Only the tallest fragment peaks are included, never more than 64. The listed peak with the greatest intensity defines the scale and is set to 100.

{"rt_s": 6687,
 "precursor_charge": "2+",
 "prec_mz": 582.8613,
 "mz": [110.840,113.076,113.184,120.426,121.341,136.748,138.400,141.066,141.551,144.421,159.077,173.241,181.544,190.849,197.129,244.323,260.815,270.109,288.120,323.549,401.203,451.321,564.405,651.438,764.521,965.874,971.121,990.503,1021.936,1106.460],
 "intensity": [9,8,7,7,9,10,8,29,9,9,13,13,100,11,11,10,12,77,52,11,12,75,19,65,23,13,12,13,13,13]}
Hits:
#1 ASEILSLK[TMTpro] (prob. 99%)
Modifications: a TMTpro tag on K8; Chemical formula: C46[13C]7H94N10[15N]2O16; Share of listed intensity explained: 54%; Source protein: Leucine zipper putative tumor suppressor 1 (Lzts1, P60853); Neutral mass: 1163.708 Da; Order taken from the database: A1-S2
Matched peaks: 451.321 -> y_1 | 564.405 -> y_2 | 651.438 -> y_3 | 764.521 -> y_4 | 159.077 -> b_2 | 288.120 -> b_3 | 401.203 -> b_4 | 141.066 -> b_2-H2O | 270.109 -> b_3-H2O

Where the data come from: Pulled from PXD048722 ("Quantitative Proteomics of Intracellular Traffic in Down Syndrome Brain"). The sample analysed here came from Mus musculus. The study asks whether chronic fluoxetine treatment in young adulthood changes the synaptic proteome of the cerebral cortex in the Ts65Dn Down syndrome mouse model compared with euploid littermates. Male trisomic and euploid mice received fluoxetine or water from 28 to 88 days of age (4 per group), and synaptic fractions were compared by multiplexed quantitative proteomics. Cortex synaptic (Triton-insoluble) fraction; urea/thiourea extraction, barocycler trypsin digestion, TMTpro 16plex labelling, high-pH reversed-phase fractionation with concatenation; nanoLC C18 on Orbitrap Eclipse with FAIMS (CV -45/-60/-75), HCD MS2. The sample: strain: Ts65Dn x B6C3F1 offspring; material: cerebral cortex synaptic fraction; extract: Triton-insoluble synaptic fraction. Proteolysis was carried out with trypsin.